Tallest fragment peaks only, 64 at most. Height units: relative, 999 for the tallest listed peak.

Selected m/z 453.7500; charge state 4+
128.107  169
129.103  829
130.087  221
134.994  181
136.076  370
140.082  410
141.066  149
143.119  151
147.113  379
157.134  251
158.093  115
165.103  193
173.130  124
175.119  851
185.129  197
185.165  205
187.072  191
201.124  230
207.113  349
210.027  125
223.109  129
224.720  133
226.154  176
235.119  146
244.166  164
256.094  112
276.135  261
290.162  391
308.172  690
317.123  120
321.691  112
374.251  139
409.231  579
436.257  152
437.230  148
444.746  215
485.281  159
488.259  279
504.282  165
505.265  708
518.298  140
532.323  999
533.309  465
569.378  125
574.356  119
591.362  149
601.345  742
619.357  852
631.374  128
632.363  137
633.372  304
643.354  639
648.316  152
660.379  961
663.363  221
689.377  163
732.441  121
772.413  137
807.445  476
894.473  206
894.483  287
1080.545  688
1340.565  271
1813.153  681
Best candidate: GIHPTIIADSFQSAAKR
Confidence in the match: 0.99
PTMs: none
Formula: C80H130N24O24
Calculated monoisotopic mass: 1810.9690 Da
Matched intensity: 49%
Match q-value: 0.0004
Source protein: T-complex protein 1 subunit delta (CCT4, P39078)
Stretches of unproven order: G1-H3, P4-I6, A8-D9, S13-A14, A15-K16
Labelled peaks: y1 (175.119) | y3 (374.251) | y5 (532.323) | y6 (660.379) | y7 (807.445) | y8 (894.483) | y10 (1080.545) | b3 (308.172) | b6 (619.357) | b7 (732.441) | y1-NH3 (158.093) | y6-NH3 (643.354) | y6-H2O++ (321.691) | b3-H2O (290.162) | b5-H2O (488.259) | b6-H2O (601.345) | a2 (143.119) | a6 (591.362) | internal IA-CO (157.134) | internal IA (185.129) | internal AD (187.072) | internal HP (235.119) | internal FQ (276.135)

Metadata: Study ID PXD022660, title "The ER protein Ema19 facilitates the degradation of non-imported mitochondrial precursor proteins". Species listed for the study: Chlamydomonas reinhardtii and Saccharomyces cerevisiae. Proteolysis was carried out with trypsin. The instrument was Q Exactive HF. Fragment m/z values are singly charged equivalents where a charge could be assigned, and as recorded otherwise.